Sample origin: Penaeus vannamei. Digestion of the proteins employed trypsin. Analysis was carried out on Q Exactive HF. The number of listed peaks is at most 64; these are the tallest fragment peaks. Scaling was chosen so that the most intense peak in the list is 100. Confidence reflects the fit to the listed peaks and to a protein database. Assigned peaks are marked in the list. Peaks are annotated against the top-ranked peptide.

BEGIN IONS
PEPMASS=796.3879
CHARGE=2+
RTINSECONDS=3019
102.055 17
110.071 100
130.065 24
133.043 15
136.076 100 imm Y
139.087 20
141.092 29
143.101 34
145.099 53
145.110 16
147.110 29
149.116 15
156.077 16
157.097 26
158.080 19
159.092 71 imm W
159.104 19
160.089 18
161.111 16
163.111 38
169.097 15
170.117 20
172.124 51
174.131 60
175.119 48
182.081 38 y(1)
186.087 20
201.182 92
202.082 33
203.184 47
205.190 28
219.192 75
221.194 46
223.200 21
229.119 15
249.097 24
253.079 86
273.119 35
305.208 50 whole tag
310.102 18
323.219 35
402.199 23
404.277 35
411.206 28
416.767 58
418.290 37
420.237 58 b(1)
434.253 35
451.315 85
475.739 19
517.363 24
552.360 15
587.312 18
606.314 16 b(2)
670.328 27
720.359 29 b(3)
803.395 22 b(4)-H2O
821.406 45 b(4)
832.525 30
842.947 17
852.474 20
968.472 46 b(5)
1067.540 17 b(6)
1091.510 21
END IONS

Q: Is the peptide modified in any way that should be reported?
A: Yes. To be listed: an iTRAQ 8-plex tag on the N-terminus.

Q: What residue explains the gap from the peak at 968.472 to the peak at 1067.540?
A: gap=99.068; residue=valine (V); residue mass=99.068

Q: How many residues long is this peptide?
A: 11 amino acid residues.

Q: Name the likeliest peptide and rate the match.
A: (itraq8)-DWNTFVSNAAY
Reliability: very high

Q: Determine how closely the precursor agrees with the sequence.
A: Calculated m/z: 796.3883; error: -0.6 ppm.

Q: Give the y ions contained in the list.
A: y1.

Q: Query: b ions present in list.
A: b1, b2, b3, b4, b5 and b6.

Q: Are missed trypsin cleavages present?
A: None were missed.